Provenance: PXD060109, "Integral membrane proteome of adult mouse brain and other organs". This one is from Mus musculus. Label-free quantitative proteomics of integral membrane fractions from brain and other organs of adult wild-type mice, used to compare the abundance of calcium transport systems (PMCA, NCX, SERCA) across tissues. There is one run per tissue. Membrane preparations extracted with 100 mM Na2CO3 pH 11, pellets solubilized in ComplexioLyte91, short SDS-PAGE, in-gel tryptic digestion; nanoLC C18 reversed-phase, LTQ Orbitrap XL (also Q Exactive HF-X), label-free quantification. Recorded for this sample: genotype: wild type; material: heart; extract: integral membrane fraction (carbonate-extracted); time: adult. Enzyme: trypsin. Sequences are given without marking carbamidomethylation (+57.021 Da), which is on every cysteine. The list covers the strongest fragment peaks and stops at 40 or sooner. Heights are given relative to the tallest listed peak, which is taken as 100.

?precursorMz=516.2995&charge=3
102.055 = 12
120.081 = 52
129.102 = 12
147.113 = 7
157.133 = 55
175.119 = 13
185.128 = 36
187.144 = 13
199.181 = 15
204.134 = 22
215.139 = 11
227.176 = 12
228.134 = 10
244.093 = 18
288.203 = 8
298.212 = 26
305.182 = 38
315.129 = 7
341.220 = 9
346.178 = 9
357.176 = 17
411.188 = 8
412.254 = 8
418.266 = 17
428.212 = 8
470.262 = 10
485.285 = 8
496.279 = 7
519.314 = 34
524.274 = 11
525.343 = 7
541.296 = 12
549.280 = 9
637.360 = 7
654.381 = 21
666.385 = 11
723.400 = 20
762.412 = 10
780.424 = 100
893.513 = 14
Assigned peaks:
y1 +K	147.113
y2 +G	204.134
y3 +T	305.182
y4 +L	418.266
y5 +T	519.314
y6 +F	666.385
y7 +G	723.400
y8 +G	780.424
y9 +L	893.513
b2 +AL	185.128
b3 +L	298.212
b5 +LN	525.343
b6 +E	654.381
y1-H2O	129.102
y8-H2O	762.412
b6-NH3	637.360
a2	157.133
internal TL-CO	187.144
internal LL-CO	199.181
internal TL	215.139
internal LL	227.176
internal LN	228.134
internal NE	244.093
internal LLN	341.220
internal LNE	357.176
internal LLNE	470.262
Imm-E	102.055
Imm-F	120.081
Peptide matches:
1. ALLLNELGGFTLTGK (prob. 99%)
Mods: none | Molecular formula: C71H119N17O21 | Backbone bonds with an ion: 12 of 14 | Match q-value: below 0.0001 | Residues whose order the peaks leave open: A1-L2, L4-N5